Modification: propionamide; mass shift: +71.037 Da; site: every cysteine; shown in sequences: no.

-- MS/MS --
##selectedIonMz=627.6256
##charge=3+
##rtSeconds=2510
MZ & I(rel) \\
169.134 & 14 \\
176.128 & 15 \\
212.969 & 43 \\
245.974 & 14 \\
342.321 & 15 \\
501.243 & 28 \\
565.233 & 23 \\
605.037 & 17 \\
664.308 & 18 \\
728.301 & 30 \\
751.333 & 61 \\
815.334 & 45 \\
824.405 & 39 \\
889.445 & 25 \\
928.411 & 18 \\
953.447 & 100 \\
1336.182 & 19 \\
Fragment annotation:
y4 565.233
y5 728.301
y6 815.334
y7 928.411
b7 824.405
b8 953.447
y4-64 501.243
y6-64 751.333
b8-64 889.445
Suggested sequence: [+42.0106]-M[+15.9949]NRPAPVEISYENM[+15.9949]R, 90%
Modifications: acetylation on the N-terminus, oxidation on M1 and oxidation on M14
Formula: C78H125N23O27S2
Theoretical neutral mass: 1879.8557 Da
Bond coverage: 5 of 14
Protein match: PTP4A2 protein (PTP4A2, A6QL75)
Residues: 1-15
Organism: Bos taurus
Precursor neutral mass: 1879.855 Da
Order taken from the database: M1-V7, E12-R15

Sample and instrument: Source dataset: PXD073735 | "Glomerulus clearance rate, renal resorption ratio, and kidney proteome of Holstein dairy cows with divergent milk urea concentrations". The origin of the sample is Bos taurus. Recorded for this sample: strain: German Holstein; material: kidney cortex and medulla; medium: total mixed ration, 15% crude protein. The protease here was trypsin. Instrument used: Q Exactive HF.